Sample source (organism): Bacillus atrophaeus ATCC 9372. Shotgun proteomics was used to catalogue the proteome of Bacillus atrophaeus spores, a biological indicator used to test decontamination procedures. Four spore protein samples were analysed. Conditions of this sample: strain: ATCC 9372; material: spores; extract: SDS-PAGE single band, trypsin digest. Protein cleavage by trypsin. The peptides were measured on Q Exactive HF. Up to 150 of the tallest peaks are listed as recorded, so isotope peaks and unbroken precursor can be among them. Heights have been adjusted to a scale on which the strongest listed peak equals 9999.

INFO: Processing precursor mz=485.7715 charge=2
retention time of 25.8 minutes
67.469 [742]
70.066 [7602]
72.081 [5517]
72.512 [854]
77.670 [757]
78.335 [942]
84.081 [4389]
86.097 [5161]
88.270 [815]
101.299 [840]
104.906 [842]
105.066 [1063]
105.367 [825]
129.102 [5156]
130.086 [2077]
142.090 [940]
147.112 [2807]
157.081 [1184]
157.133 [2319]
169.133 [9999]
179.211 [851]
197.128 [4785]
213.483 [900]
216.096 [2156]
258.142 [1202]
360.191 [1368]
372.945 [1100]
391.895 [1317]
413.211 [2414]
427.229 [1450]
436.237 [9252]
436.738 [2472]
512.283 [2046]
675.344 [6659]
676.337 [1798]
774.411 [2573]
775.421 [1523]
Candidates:
- VPVYVHEK, probability 0.99
Modified residues: none; Monoisotopic mass: 969.5284 Da; Mass error: +0.1 ppm; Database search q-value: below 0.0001; From protein: Metal-dependent hydrolase (BATR1942_01415, A0ABM5LTS1); Protein positions: 98-105; Observed mass: 969.528 Da; Residues whose order the peaks leave open: H6-E7
Marked peaks: Imm-P (70.066), Imm-V (72.081), Imm-K-NH3 (84.081), y1-H2O (129.102), y1-NH3 (130.086), y1 (147.112), a2 (169.133), b2 (197.128), y2-H2O (258.142), PVY internal (360.191), y3 (413.211), y7-H2O++ (427.229), y7++ (436.237), y7++ isotope (436.738), y4 (512.283), y5 (675.344), y6 (774.411), y6 isotope (775.421)